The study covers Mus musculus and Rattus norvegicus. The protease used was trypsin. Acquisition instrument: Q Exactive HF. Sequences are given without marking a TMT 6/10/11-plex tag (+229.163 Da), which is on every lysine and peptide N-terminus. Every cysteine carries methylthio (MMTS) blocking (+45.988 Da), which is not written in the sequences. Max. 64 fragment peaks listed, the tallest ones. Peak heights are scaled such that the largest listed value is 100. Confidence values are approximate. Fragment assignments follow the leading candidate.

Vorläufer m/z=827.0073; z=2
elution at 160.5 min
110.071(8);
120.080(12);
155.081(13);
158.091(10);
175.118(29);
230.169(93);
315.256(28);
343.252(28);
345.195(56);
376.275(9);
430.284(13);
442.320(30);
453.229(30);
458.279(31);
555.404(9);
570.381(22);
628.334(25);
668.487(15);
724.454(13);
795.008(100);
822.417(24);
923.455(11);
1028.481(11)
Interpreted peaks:
parent-CH4SO++ 795.008
cleaved tag 230.169
b2 442.320
a1 315.256
b1 343.252
y3 570.381
b4 668.487
y5 724.454
b3 555.404
y1 376.275
Proposed peptides: {"LVLLNM[+15.9949]PGPPK": "99%"}
Modifications: oxidation on M6; Elemental formula: C71[13C]8H135N15[15N]2O18S; Monoisotopic mass: 1652.0101 Da; Bond coverage: 7 of 10; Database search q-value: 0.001